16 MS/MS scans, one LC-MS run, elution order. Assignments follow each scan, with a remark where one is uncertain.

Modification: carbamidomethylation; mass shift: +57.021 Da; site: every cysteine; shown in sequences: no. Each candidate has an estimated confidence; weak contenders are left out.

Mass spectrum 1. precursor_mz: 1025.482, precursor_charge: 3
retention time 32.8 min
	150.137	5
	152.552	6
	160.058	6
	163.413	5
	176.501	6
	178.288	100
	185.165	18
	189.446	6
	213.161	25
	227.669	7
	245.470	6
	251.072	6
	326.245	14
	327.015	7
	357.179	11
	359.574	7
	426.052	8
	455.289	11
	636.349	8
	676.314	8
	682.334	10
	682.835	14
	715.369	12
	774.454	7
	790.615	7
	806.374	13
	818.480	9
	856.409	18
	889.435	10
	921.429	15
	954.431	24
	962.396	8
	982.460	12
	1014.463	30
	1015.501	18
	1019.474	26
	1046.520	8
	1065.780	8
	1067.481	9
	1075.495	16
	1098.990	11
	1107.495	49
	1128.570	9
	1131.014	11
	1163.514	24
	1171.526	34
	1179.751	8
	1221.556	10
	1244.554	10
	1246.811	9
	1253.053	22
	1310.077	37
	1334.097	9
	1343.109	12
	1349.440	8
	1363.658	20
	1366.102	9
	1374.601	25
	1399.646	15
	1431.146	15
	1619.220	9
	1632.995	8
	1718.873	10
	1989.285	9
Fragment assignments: {"676.314": "y6", "1015.501": "y9", "1363.658": "y12", "682.334": "y12 2+", "806.374": "y14 2+", "921.429": "y16 2+", "1014.463": "y18 2+", "1107.495": "y20 2+", "1171.526": "y21 2+", "1253.053": "y22 2+", "1310.077": "y23 2+", "1374.601": "y24 2+", "1431.146": "y25 2+", "954.431": "y25 3+", "213.161": "b2", "326.245": "b3", "455.289": "b4", "1046.520": "b9", "889.435": "y16-CH4SO 2+", "982.460": "y18-CH4SO 2+", "1075.495": "y20-CH4SO 2+", "1098.990": "y20-NH3 2+", "1244.554": "y22-NH3 2+", "715.369": "b6-NH3", "185.165": "a2", "1019.474": "prec-NH3 3+", "357.179": "IEN internal", "682.835": "y12 2+ isotope"}
Potential peptides: {"LVIENYQGEGEMVTM(ox)PNHPNKPEMGSR with an M+1 precursor": 0.85}
Molecular formula: C129H205N37O44S3 | Bonds covered: 12 of 26 | Taxon: Escherichia coli

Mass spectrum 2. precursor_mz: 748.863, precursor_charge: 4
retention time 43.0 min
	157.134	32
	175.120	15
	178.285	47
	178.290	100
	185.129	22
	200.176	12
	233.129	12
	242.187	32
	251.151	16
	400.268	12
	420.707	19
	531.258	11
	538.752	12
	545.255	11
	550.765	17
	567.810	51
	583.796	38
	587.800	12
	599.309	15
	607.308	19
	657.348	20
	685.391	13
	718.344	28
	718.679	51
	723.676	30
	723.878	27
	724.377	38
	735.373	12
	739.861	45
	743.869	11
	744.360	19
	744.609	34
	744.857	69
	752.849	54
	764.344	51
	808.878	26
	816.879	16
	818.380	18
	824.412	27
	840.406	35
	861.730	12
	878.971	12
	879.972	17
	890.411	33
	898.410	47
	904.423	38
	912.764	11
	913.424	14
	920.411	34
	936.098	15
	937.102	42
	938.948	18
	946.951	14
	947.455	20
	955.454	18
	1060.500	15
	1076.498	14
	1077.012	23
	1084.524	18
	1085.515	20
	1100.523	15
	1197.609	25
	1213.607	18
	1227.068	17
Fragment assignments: {"175.120": "y1", "657.348": "y5", "1060.500": "y9", "744.857": "y13 2+", "808.878": "y14 2+", "890.411": "y15 2+", "946.951": "y16 2+", "1077.012": "y18 2+", "718.344": "y18 3+", "840.406": "b8", "420.707": "b8 2+", "1100.523": "b10", "550.765": "b10 2+", "1213.607": "b11", "607.308": "b11 2+", "743.869": "b13-H2O 2+", "744.360": "prec-H2O 4+", "744.609": "prec-NH3 4+", "718.679": "y18 3+ isotope", "947.455": "y16 2+ isotope"}
Potential peptides: {"VLHGM(ox)QGTPYIYQGEEIGMTNPHFTR": 0.75, "VLHGMQGTPYIYQGEEIGM(ox)TNPHFTR": 0.15}
Too few site-determining ions to place the modification firmly.
Taxon: Escherichia coli

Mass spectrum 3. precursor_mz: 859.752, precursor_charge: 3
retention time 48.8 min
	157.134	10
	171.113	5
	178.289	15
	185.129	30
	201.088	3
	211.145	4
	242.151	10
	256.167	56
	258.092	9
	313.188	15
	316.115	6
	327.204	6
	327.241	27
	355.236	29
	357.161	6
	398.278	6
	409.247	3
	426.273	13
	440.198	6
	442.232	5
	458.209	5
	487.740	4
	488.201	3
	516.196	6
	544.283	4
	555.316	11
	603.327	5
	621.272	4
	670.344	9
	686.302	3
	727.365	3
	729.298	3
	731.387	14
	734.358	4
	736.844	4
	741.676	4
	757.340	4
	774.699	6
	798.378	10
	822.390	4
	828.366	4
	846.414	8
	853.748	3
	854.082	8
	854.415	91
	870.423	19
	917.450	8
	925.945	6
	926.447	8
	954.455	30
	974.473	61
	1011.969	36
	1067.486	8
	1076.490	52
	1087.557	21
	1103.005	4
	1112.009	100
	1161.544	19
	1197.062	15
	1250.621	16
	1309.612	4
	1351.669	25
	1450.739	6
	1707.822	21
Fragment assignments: {"409.247": "y3", "603.327": "y5", "731.387": "y7", "846.414": "y8", "917.450": "y9", "974.473": "y10", "487.740": "y10 2+", "1087.557": "y11", "544.283": "y11 2+", "1250.621": "y12", "1351.669": "y13", "1450.739": "y14", "1707.822": "y16", "854.415": "y16 2+", "925.945": "y17 2+", "954.455": "y18 2+", "1011.969": "y19 2+", "1076.490": "y20 2+", "1112.009": "y21 2+", "1161.544": "y22 2+", "774.699": "y22 3+", "1197.062": "y23 2+", "798.378": "y23 3+", "185.129": "b2", "256.167": "b3", "355.236": "b4", "426.273": "b5", "555.316": "b6", "670.344": "b7", "727.365": "b8", "870.423": "b9", "1067.486": "y20-H2O 2+", "1103.005": "y21-H2O 2+", "1309.612": "b13-H2O", "157.134": "a2", "327.241": "a4", "398.278": "a5", "853.748": "prec-H2O 3+", "854.082": "prec-NH3 3+", "171.113": "AV internal", "201.088": "AE internal", "242.151": "AAV internal", "258.092": "PC internal", "313.188": "AAVA internal", "316.115": "AED internal", "357.161": "PCV internal", "458.209": "PCVT internal", "621.272": "PCVTY internal", "734.358": "PCVTYI internal", "926.447": "y17 2+ isotope"}
Potential peptides: {"IAAVAEDGE(me)PCVTYIGADGAGHYVK": 0.90}
Molecular formula: C113H173N29O38S | Bonds covered: 18 of 24 | Taxon: Escherichia coli

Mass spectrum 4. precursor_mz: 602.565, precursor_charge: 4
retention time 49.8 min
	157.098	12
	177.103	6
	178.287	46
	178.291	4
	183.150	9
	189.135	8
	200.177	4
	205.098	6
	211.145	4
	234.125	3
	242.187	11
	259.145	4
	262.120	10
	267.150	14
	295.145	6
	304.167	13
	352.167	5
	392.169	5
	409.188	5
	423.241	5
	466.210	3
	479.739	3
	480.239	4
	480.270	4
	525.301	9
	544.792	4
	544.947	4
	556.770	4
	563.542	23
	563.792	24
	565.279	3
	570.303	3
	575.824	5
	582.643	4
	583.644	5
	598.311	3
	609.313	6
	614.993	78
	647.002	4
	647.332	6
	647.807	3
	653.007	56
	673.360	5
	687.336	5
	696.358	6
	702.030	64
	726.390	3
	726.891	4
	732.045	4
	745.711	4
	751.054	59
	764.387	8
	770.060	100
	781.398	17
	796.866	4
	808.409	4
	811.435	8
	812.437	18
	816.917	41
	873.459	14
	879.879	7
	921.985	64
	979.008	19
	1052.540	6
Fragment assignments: {"480.270": "y8 2+", "544.792": "y9 2+", "609.313": "y10 2+", "673.360": "y11 2+", "781.398": "y13 2+", "816.917": "y14 2+", "544.947": "y14 3+", "873.459": "y15 2+", "582.643": "y15 3+", "921.985": "y16 2+", "614.993": "y16 3+", "979.008": "y17 2+", "653.007": "y17 3+", "1052.540": "y18 2+", "702.030": "y18 3+", "751.054": "y19 3+", "563.542": "y19 4+", "770.060": "y20 3+", "157.098": "b2", "304.167": "b3", "565.279": "b5", "808.409": "y14-NH3 2+", "598.311": "prec-NH3 4+", "177.103": "GF-CO internal", "183.150": "PI-CO internal", "205.098": "GF internal", "211.145": "PI internal", "234.125": "FN-CO internal", "262.120": "FN internal", "267.150": "FF-CO internal", "295.145": "FF internal", "352.167": "GFF internal", "409.188": "FFN internal", "466.210": "GFFN internal", "563.792": "y19 4+ isotope"}
Potential peptides: {"VGFFNPIASEKEEGTR(me)LDLDR": 0.30, "VGFFNPIASEKEEGTRLD(me)LDR": 0.25, "VGFFNPIASEKEEGTRLDLDR(me)": 0.20, "VGFFNPIASEKEEGTRLDLD(me)R": 0.05}
Too few site-determining ions to place the modification firmly.
Taxon: Escherichia coli

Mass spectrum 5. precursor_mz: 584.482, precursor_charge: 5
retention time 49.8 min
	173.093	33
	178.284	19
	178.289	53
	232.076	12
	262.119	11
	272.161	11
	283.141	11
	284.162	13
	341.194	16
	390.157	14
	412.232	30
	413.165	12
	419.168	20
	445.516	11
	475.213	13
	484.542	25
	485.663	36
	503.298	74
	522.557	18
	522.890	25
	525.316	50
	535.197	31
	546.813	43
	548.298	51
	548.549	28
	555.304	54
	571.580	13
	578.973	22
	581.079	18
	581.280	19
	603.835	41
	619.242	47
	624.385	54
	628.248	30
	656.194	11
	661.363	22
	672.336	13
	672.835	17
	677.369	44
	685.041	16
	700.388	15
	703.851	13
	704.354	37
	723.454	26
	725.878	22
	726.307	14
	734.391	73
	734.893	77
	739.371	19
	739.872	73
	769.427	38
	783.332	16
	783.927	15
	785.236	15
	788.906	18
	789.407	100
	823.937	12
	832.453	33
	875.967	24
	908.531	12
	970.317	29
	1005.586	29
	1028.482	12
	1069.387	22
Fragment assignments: {"341.194": "y3", "412.232": "y4", "525.316": "y5", "624.385": "y6", "723.454": "y7", "908.531": "y9", "1005.586": "y10", "503.298": "y10 2+", "546.813": "y11 2+", "603.835": "y12 2+", "677.369": "y13 2+", "734.391": "y14 2+", "783.927": "y15 2+", "832.453": "y16 2+", "555.304": "y16 3+", "875.967": "y17 2+", "232.076": "b2", "656.194": "b6", "785.236": "b7", "970.317": "b9", "1069.387": "b10", "725.878": "y14-NH3 2+", "823.937": "y16-NH3 2+", "581.079": "prec-NH3 5+", "262.119": "NF internal", "283.141": "PGQ internal", "284.162": "VSP internal", "581.280": "prec-NH3 5+ isotope", "734.893": "y14 2+ isotope"}
Potential peptides: {"ACEEAAEGQVVSPVNFNSPGQVVIAGHK plus an aluminium ion in place of three protons (+23.958 Da), site not determined": 0.90}
Taxon: Escherichia coli

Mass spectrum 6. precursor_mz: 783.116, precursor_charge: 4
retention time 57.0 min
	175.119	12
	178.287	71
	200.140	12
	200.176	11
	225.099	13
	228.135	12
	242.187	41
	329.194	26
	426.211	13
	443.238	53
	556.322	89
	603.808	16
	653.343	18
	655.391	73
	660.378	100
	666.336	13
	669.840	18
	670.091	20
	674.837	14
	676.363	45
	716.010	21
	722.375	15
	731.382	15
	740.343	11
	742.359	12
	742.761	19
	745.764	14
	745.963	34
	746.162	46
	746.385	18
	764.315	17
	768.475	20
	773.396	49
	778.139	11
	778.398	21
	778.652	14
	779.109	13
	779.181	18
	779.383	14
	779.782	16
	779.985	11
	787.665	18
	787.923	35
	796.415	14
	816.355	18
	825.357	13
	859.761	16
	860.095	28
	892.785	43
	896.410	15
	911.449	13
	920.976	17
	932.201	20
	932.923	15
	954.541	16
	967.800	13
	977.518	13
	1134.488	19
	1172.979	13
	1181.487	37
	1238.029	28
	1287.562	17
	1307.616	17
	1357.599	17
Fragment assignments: {"175.119": "y1", "329.194": "y3", "443.238": "y4", "556.322": "y5", "655.391": "y6", "768.475": "y7", "954.541": "y9", "603.808": "y11 2+", "225.099": "b2", "1181.487": "b21 2+", "1238.029": "b22 2+", "1287.562": "b23 2+", "426.211": "y4-NH3", "1307.616": "y24-H2O 2+", "1172.979": "b21-NH3 2+"}
Potential peptides: {"SHWSEQQQNNDNGSPTLEVDALVLNPGR and an aluminium ion in place of three protons (+23.958 Da), position not fixed by the fragments": 0.40}

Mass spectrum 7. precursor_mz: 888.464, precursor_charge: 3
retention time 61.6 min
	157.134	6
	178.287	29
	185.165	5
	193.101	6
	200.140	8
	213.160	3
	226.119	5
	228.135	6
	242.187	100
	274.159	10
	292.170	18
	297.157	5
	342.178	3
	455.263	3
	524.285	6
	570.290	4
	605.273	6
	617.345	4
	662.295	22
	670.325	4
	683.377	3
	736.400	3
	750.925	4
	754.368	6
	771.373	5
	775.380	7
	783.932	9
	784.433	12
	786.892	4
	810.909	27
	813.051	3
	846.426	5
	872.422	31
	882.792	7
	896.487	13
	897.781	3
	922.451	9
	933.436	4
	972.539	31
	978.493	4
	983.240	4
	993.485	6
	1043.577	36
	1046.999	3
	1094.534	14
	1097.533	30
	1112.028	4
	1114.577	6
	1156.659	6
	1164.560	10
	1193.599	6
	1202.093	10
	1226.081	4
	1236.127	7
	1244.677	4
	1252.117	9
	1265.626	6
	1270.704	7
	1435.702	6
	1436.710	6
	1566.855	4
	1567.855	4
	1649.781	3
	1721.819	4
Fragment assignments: {"972.539": "y10", "1043.577": "y11", "1156.659": "y12", "1270.704": "y13", "1566.855": "y16", "783.932": "y16 2+", "896.487": "y18 2+", "670.325": "b6", "771.373": "b7", "872.422": "b8", "1097.533": "b10", "1265.626": "b12", "200.140": "y2-H2O", "882.792": "prec-NH3 3+", "297.157": "QPA internal", "524.285": "PAQNI internal", "784.433": "y16 2+ isotope", "1567.855": "y16 isotope"}
Potential peptides: {"M(ox)AQILD(-h2o)TTPQPAQNIAPSAVIDATAK": 0.25, "M(ox)AQILDT(-h2o)TPQPAQNIAPSAVIDATAK": 0.10, "M(ox)AQILDTT(-h2o)PQPAQNIAPSAVIDATAK": 0.05}
Too few site-determining ions to place the modification firmly.

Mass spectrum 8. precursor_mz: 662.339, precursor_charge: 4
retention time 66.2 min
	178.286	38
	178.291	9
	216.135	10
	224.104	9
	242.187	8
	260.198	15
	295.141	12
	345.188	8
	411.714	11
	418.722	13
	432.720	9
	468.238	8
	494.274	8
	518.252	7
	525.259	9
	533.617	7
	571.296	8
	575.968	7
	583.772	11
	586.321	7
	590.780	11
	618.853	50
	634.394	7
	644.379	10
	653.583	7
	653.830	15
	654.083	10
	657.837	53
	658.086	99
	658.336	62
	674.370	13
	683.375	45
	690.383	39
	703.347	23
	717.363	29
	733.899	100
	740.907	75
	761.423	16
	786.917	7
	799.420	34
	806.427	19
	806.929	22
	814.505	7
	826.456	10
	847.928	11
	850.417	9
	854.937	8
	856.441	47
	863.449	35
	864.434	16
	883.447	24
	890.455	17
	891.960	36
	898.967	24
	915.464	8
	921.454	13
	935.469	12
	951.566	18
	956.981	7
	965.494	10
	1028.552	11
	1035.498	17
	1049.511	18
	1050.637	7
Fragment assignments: {"260.198": "y2", "814.505": "y7", "951.566": "y8", "1050.637": "y9", "618.853": "y11 2+", "683.375": "y12 2+", "733.899": "y13 2+", "799.420": "y14 2+", "856.441": "y15 2+", "571.296": "y15 3+", "891.960": "y16 2+", "965.494": "y17 2+", "216.135": "b2", "586.321": "b5", "717.363": "b6", "864.434": "b7", "432.720": "b7 2+", "935.469": "b8", "468.238": "b8 2+", "1049.511": "b9", "525.259": "b9 2+", "590.780": "b10 2+", "242.187": "y2-H2O", "674.370": "y12-H2O 2+", "847.928": "y15-NH3 2+", "883.447": "y16-NH3 2+", "956.981": "y17-NH3 2+", "657.837": "prec-H2O 4+", "658.086": "prec-NH3 4+", "658.336": "prec-NH3 4+ isotope"}
Potential peptides: {"SKLE(me)NMFANMTEGEVHEVNIVLK": 0.85}
Molecular formula: C115H188N30O37S2 | Bonds covered: 13 of 22 | Taxon: Escherichia coli

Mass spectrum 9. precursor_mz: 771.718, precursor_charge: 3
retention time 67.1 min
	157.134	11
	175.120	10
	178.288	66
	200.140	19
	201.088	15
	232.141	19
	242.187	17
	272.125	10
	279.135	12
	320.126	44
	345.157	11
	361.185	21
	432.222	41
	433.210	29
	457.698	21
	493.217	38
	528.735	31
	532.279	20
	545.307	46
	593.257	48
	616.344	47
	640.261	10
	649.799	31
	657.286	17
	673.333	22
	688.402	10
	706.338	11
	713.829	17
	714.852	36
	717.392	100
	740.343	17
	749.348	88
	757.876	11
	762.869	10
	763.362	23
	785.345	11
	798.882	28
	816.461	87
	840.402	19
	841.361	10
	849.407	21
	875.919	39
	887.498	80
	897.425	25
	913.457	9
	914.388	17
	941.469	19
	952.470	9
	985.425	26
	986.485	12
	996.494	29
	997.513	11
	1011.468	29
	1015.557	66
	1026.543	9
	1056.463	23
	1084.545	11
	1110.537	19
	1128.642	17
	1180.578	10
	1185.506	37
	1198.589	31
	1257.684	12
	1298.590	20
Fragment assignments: {"175.120": "y1", "232.141": "y2", "361.185": "y3", "432.222": "y4", "545.307": "y5", "616.344": "y6", "717.392": "y7", "816.461": "y8", "887.498": "y9", "1015.557": "y10", "1128.642": "y11", "1257.684": "y12", "272.125": "b2", "657.286": "b5", "785.345": "b6", "914.388": "b7", "985.425": "b8", "1056.463": "b9", "1185.506": "b10", "1298.590": "b11", "640.261": "b5-NH3", "201.088": "EA internal"}
Potential peptides: {"QE(me)QQEQEAAELQAVTAIAEGR": 0.70, "QEQQE(me)QEAAELQAVTAIAEGR": 0.15}
Too few site-determining ions to place the modification firmly.
Taxon: Escherichia coli

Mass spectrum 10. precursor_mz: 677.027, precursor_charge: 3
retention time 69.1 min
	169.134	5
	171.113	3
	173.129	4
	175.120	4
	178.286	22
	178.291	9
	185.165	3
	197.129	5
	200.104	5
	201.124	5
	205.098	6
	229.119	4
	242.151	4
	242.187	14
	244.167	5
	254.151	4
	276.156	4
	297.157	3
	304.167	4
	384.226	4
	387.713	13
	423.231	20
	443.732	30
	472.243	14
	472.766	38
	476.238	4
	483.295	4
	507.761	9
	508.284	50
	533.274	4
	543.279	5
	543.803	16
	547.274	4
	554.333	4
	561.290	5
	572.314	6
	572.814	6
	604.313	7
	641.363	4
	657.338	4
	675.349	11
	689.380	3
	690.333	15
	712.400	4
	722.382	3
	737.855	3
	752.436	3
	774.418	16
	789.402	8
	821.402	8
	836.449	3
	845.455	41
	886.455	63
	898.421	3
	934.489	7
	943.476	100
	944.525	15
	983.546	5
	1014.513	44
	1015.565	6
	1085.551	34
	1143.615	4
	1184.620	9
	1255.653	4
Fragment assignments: {"276.156": "y2", "476.238": "y4", "547.274": "y5", "690.333": "y6", "789.402": "y7", "886.455": "y8", "443.732": "y8 2+", "943.476": "y9", "472.243": "y9 2+", "1014.513": "y10", "507.761": "y10 2+", "1085.551": "y11", "543.279": "y11 2+", "1184.620": "y12", "1255.653": "y13", "205.098": "b2", "304.167": "b3", "533.274": "b6", "604.313": "b7", "675.349": "b8", "774.418": "b9", "845.455": "b10", "944.525": "b11", "1015.565": "b12", "1143.615": "b14", "657.338": "b8-H2O", "169.134": "PV-CO internal", "171.113": "AV internal", "197.129": "PV internal", "200.104": "AAG internal", "242.151": "AAV internal", "254.151": "GPV internal", "297.157": "AAGP internal"}
Potential peptides: {"FGVSAAAAVAVAAGPVE(me)AAEEK": 0.80, "FGVSAAAAVAVAAGPVEAAE(me)EK": 0.05}
Too few site-determining ions to place the modification firmly.
Taxon: Escherichia coli

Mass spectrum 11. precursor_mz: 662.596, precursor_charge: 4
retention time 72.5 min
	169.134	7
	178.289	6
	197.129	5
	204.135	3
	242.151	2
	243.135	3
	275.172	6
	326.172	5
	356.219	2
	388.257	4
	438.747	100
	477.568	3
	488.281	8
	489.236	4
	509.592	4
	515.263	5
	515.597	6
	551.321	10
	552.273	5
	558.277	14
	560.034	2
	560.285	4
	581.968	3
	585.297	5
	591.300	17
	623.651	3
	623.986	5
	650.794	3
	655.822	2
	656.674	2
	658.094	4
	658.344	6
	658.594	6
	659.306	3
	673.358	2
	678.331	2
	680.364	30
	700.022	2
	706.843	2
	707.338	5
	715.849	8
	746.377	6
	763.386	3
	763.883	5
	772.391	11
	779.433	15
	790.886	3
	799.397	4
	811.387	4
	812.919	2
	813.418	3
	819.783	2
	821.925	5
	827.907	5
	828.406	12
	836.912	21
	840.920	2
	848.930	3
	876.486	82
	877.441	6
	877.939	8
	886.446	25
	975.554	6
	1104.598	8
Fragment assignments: none made
Potential peptides: unknown

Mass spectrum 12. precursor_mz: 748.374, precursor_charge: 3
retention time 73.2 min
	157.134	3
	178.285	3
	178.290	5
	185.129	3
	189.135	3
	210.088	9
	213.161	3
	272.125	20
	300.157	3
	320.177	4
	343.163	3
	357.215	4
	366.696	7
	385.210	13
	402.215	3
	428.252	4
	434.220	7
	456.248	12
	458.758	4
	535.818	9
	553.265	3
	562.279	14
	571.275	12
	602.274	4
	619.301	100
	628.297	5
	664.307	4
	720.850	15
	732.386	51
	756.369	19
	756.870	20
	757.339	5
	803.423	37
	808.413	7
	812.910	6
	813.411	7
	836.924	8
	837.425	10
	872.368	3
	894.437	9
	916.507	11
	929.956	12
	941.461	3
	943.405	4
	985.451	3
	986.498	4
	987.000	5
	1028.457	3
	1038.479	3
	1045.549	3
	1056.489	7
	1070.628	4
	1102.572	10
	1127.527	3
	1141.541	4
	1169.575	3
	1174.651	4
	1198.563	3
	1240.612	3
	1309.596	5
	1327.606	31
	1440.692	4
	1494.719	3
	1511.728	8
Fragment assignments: {"189.135": "y1", "320.177": "y2", "434.220": "y3", "562.279": "y4", "619.301": "y5", "732.386": "y6", "366.696": "y6 2+", "803.423": "y7", "402.215": "y7 2+", "916.507": "y8", "458.758": "y8 2+", "1045.549": "y9", "1102.572": "y10", "808.413": "y15 2+", "836.924": "y16 2+", "894.437": "y17 2+", "929.956": "y18 2+", "986.498": "y19 2+", "272.125": "b3", "385.210": "b4", "456.248": "b5", "571.275": "b6", "628.297": "b7", "1028.457": "b11", "1141.541": "b12", "1198.563": "b13", "1327.606": "b14", "1440.692": "b15", "1511.728": "b16", "602.274": "y5-NH3", "553.265": "b6-H2O", "1309.596": "b14-H2O", "357.215": "a4", "428.252": "a5", "157.134": "LA-CO internal", "185.129": "LA internal", "213.161": "VL internal", "300.157": "LAD internal", "343.163": "GPST internal", "837.425": "y16 2+ isotope", "987.000": "y19 2+ isotope"}
Potential peptides: {"GDVLADGPSTDLGELALGQNMR(me)": 0.90}
Molecular formula: C93H155N27O35S | Bonds covered: 16 of 21 | Taxon: Escherichia coli

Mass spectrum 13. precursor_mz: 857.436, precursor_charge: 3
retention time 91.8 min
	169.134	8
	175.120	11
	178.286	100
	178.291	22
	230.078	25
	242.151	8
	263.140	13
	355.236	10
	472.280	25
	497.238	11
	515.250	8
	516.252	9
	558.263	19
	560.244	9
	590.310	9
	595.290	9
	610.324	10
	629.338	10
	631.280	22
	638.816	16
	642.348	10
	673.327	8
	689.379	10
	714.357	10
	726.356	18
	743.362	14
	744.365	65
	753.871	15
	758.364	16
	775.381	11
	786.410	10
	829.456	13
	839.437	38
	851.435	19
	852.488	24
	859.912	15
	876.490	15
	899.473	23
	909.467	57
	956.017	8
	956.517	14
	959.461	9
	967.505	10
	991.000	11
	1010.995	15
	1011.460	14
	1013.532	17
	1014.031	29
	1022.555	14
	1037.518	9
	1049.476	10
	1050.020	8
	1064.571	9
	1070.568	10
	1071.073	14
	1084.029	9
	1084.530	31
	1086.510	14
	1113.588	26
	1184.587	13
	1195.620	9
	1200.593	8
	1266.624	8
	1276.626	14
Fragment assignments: {"175.120": "y1", "590.310": "y5", "689.379": "y6", "909.467": "y8", "1022.555": "y9", "1266.624": "y11", "753.871": "y13 2+", "859.912": "y15 2+", "642.348": "b6", "852.488": "b8", "1064.571": "b10", "991.000": "b18 2+", "851.435": "prec-H2O 3+"}
Potential peptides: {"ADVDKLPIPDPE(me)DELGYVMNAVR": 0.35}

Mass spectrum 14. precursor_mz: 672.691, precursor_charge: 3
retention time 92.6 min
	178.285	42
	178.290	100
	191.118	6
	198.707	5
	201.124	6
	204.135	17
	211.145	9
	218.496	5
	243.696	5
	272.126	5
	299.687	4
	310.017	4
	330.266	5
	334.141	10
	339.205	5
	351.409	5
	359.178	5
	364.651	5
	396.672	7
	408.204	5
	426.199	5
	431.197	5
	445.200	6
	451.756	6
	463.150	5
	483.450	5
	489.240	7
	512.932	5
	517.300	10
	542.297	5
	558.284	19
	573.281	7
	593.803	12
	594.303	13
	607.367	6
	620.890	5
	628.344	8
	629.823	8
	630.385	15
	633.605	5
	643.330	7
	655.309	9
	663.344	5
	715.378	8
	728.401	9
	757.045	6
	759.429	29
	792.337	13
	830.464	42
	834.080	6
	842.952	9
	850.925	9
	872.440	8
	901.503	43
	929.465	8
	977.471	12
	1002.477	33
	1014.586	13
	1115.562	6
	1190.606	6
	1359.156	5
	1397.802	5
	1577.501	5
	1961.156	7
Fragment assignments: none made
Potential peptides: no confident match

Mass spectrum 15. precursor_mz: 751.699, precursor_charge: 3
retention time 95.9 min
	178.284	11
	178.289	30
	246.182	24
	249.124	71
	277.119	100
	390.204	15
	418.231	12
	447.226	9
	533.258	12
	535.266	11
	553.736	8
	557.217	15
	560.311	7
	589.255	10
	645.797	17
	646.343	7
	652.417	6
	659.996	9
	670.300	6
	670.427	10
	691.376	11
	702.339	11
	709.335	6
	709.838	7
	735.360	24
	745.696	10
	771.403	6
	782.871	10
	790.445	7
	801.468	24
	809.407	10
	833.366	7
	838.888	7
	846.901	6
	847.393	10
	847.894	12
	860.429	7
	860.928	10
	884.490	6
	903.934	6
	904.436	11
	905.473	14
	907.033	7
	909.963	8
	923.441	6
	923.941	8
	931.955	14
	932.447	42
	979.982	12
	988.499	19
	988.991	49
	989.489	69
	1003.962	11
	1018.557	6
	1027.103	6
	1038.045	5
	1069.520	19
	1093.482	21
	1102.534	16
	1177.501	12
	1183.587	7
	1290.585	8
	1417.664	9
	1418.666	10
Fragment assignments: none made
Potential peptides: unknown

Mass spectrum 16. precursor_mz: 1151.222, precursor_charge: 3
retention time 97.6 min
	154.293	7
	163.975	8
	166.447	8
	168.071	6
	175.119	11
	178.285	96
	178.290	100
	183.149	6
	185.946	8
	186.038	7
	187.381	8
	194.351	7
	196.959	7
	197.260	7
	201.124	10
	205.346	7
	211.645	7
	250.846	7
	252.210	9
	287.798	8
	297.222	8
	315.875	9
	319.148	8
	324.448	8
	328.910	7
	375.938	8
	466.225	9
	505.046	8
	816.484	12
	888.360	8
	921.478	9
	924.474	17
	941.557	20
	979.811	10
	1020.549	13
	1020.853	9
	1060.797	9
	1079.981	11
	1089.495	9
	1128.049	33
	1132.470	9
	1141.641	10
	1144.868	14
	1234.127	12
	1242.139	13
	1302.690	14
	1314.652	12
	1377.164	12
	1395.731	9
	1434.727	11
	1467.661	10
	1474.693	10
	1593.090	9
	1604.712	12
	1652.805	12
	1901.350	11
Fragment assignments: {"175.119": "y1", "921.478": "y8", "1020.549": "y9", "924.474": "y18 2+", "1314.652": "y25 2+", "201.124": "b2", "1467.661": "b14", "1604.712": "b15"}
Potential peptides: {"SLEANN(deam)GHDGTWIAHPGLADTAMAVFNDILGSR": 0.75, "SLEAN(deam)NGHDGTWIAHPGLADTAMAVFNDILGSR": 0.15}
Too few site-determining ions to place the modification firmly.
Taxon: Escherichia coli

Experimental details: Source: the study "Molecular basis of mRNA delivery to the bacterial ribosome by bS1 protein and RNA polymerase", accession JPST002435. This one is from Escherichia coli. Whole-cell cross-linking of E. coli, RpoB pull-down, digestion, peptide size-exclusion chromatography fractionation; LC-MS/MS on Orbitrap Fusion Lumos. Sample conditions: fraction: peptide SEC fraction 7. The digestion used trypsin. The instrument was Orbitrap Fusion Lumos, and the fragmentation method was HCD.